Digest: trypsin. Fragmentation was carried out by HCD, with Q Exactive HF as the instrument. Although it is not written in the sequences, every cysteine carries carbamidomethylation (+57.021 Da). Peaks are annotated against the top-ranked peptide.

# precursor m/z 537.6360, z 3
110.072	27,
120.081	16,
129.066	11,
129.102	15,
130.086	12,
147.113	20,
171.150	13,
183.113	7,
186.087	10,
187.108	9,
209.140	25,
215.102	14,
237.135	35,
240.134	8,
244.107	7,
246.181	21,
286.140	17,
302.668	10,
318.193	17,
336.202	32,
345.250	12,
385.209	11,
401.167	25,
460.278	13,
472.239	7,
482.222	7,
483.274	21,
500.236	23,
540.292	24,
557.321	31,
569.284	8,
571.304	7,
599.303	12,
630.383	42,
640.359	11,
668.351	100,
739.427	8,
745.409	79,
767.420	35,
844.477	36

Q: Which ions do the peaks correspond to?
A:
mz,ion
147.113,y_1 +K
246.181,y_2 +V
345.250,y_3 +V
460.278,y_4 +D
630.383,y_6 +GL
745.409,y_7 +D
844.477,y_8 +V
237.135,b_2 +HV
336.202,b_3 +V
483.274,b_4 +F
540.292,b_5 +G
668.351,b_6 +Q
767.420,b_7 +V
129.102,y_1-H2O
130.086,y_1-NH3
318.193,b_3-H2O
209.140,a_2
640.359,a_6
739.427,a_7
186.087,int GQ
187.108,int VD-CO
215.102,int VD
286.140,int DGL
385.209,int VDGL
401.167,int DGLD
110.072,Imm-H
120.081,Imm-F

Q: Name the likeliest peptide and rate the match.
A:
1. HVVFGQVVDGLDVVK (confidence 99%)

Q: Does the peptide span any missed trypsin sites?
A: No missed cleavages.